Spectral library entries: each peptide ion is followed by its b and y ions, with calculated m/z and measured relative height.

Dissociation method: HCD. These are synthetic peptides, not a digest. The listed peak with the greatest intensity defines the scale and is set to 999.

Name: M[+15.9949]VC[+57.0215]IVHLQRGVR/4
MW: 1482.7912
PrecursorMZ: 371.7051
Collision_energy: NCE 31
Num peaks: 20
175.119 230 y1
244.159 20 y4^2+
247.111 16 b2
274.187 12 y2
289.175 229 y7^3+
308.188 147 y5^2+
322.198 117 y8^3+
331.209 81 y3
359.893 56 y9^3+
364.730 756 y6^2+
407.142 29 b3
413.236 85 y10^3+
433.259 999 y7^2+
437.234 9 b11^3+
482.794 759 y8^2+
487.310 11 y4
539.336 254 y9^2+
615.369 21 y5
619.351 130 y10^2+
728.453 17 y6

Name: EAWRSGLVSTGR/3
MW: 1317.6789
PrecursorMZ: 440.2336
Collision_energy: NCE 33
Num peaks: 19
167.098 5 y3^2+
175.119 124 y1
201.087 10 b2
210.614 11 y4^2+
232.140 82 y2
260.148 7 y5^2+
272.137 7 b4^2+
333.188 175 y3
420.220 999 y4
466.767 50 y9^2+
519.289 310 y5
543.267 17 b4
559.807 228 y10^2+
595.325 111 y11^2+
632.373 27 y6
687.321 78 b6
689.394 12 y7
776.426 40 y8
800.405 107 b7

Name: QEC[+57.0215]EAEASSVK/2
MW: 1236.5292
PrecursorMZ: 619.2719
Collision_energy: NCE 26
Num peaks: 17
147.113 333 y1
246.181 174 y2
258.108 378 b2
333.213 290 y3
418.139 78 b3
420.245 453 y4
490.721 478 y9^2+
491.282 699 y5
547.182 71 b4
620.325 749 y6
691.362 999 y7
818.299 23 b7
820.405 554 y8
905.331 17 b8
980.435 763 y9
1091.431 25 b10
1109.478 90 y10

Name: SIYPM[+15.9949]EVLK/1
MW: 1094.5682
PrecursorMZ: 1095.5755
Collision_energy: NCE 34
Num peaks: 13
147.113 54 y1
201.123 114 b2
260.197 88 y2
359.265 172 y3
364.187 107 b3
488.308 215 y4
608.275 97 b5
635.343 27 y5
732.396 999 y6
737.317 87 b6
836.386 100 b7
895.459 231 y7
949.470 42 b8

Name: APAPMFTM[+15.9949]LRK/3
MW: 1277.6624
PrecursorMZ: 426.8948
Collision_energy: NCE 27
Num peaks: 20
147.113 19 y1
169.097 300 b2
240.134 40 b3
303.214 10 y2
332.694 23 y5^2+
337.187 3 b4
406.228 34 y6^2+
416.298 27 y3
468.228 8 b5
471.749 54 y7^2+
520.275 999 y8^2+
555.794 343 y9^2+
563.333 28 y4
604.320 109 y10^2+
615.296 5 b6
664.381 67 y5
811.449 104 y6
942.490 46 y7
1039.543 27 y8
1110.580 3 y9